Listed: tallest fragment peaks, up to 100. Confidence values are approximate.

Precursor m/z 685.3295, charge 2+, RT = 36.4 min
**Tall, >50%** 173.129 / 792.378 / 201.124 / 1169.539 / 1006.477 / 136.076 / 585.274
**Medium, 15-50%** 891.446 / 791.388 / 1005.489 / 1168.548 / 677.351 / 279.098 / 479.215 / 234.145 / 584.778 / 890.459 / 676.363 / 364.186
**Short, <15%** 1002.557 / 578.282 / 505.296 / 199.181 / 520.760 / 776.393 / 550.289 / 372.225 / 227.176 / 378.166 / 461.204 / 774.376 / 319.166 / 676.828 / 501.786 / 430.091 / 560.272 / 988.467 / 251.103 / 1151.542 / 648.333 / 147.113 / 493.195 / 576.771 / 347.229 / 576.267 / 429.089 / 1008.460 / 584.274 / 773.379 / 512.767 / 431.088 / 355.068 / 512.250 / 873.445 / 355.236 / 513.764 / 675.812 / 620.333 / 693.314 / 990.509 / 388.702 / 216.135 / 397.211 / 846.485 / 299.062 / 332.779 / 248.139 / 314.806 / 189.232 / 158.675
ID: SLYDVDGN(deam)GTISK 99%
Backbone bonds with an ion: 10 of 12
Organism: Homo sapiens
Precursor neutral mass: 1368.644 Da
Residues whose order the peaks leave open: S1-L2, G9-T10
What each peak is:
a2 173.129
y8 792.378
b2 201.124
y11 1169.539
y10 1006.477
immonium Y 136.076
y11^2 585.274
y9 891.446
y7 677.351
internal-YD 279.098
b4 479.215
y2 234.145
b3 364.186
b5 578.282
y5 505.296
a5 550.289
internal-YDV 378.166
b4-18 461.204
y8-18 774.376
b5-18 560.272
y10-18 988.467
internal-YD-28 251.103
y11-18 1151.542
y1 147.113
internal-YDVD 493.195
y11-18^2+i 576.771
y3 347.229
y11-18^2 576.267
y9-18 873.445
y6 620.333
b6 693.314
y2-18 216.135

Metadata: The sample was sourced from Homo sapiens. The experiment used HCD for fragmentation.